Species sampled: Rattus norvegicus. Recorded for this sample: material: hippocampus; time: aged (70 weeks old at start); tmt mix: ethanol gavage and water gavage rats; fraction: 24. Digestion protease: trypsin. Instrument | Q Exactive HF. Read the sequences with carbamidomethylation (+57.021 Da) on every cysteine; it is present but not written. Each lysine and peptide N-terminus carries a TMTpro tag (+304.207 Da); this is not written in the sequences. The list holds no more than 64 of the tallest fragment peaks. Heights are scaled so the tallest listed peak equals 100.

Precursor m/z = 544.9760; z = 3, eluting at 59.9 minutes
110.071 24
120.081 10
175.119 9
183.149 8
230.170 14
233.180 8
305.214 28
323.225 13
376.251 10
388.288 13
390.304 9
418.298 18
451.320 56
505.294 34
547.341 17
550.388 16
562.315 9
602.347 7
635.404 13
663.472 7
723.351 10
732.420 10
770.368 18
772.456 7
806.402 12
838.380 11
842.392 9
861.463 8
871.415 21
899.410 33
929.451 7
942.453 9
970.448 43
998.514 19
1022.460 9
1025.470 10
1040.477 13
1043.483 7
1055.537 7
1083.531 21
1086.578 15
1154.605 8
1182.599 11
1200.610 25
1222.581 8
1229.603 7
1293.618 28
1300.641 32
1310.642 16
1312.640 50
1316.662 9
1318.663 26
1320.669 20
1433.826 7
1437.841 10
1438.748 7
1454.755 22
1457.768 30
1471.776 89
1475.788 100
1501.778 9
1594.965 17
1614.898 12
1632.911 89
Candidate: IEANEALVK + a calcium ion in place of two protons (+37.947 Da) (site open)
Confidence: 0.90
Fragment ions: whole tag (305.214), a1 (390.304), b1 (418.298), y1 (451.320), b2 (547.341), y2 (550.388), y3 (663.472), b4 (732.420), a5 (871.415), b5 (899.410), a6 (942.453), b6 (970.448), y6-17 (998.514), a7 (1055.537), b7 (1083.531), y7 (1086.578), a8 (1154.605), b8 (1182.599), prec (1632.911)